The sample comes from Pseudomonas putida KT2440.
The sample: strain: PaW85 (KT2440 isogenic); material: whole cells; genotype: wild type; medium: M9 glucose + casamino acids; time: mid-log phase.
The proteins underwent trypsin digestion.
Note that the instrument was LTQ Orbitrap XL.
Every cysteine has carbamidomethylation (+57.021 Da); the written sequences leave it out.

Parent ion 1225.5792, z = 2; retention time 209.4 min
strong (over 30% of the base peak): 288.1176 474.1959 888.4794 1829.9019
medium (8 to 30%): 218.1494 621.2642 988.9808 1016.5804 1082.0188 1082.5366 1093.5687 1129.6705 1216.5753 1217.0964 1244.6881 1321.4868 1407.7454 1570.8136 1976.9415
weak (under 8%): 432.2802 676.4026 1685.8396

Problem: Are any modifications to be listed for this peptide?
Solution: No reportable modification.

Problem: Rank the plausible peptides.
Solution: TGEWFGSDYYDLKPDLMTIAK
P(correct): 0.99

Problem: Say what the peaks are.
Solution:
| m/z | ion |
|---|---|
| 218.1494 | y2 |
| 432.2802 | y4 |
| 676.4026 | y6 |
| 888.4794 | y8 |
| 1016.5804 | y9 |
| 1129.6705 | y10 |
| 1244.6881 | y11 |
| 1407.7454 | y12 |
| 1570.8136 | y13 |
| 1685.8396 | y14 |
| 1829.9019 | y16 |
| 1976.9415 | y17 |
| 988.9808 | y17^2 |
| 1082.0188 | y18^2 |
| 288.1176 | b3 |
| 474.1959 | b4 |
| 621.2642 | b5 |
| 1321.4868 | b11 |
| 1216.5753 | p-H2O^2 |

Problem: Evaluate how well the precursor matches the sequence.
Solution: The calculated m/z equals 1225.5829; accordingly, the error equals -3.0 ppm.

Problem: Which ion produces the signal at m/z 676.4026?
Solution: The signal at m/z 676.4026 corresponds to y6, namely the last 6 residues (LMTIAK), charge 1+.

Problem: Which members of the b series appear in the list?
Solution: b3, b4, b5 and b11.